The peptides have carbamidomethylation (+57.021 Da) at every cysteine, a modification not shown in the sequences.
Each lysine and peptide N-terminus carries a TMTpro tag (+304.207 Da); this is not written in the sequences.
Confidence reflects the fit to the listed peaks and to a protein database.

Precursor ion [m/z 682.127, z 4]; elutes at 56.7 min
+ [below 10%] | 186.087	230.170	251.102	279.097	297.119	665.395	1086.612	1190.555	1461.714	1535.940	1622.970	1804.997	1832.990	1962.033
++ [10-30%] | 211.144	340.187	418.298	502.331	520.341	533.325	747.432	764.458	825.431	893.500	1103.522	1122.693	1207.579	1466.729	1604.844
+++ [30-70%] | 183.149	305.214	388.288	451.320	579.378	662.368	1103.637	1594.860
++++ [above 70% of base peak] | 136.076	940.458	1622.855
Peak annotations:
136.076 imm. Y
183.149 int(PI-CO)
186.087 int(GQ)
211.144 int(PI)
251.102 int(YS)
279.097 int(YD)
305.214 intact tag
340.187 int(PIE)
418.298 b1
451.320 y1
502.331 int(SK-H2O)
520.341 int(SK)
533.325 b2
579.378 y2
662.368 b3
747.432 y4-NH3
764.458 y4
825.431 b4
893.500 y5
940.458 b5
1086.612 y7-NH3
1103.522 b6
1103.637 y7
1190.555 b7
1535.940 y8
1594.860 a8
1604.844 b8-H2O
1622.855 b8
1622.970 y9
1804.997 a10
1832.990 b10
1962.033 b11
First choice: IDEYDYSKPIEGQQK (0.99)
Molecular formula: C104[13C]21H196N22[15N]6O38 | Calculated mass: 2724.4792 Da | Share of listed intensity explained: 89% | Cleavages seen: 12 of 14 | Protein: Succinate dehydrogenase [ubiquinone] flavoprotein subunit, mitochondrial (Sdha, Q920L2) | Location: 593-607 | Observed mass: 2724.479 Da | Residues the ladder does not order: P9-I10, G12-Q13

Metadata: Sample species: Rattus norvegicus. Sample conditions: material: hippocampus; time: young adult (8 weeks old at start); tmt mix: ethanol gavage and water gavage rats; fraction: 22. The digest was prepared with trypsin. Tandem mass spectra were obtained on Q Exactive HF.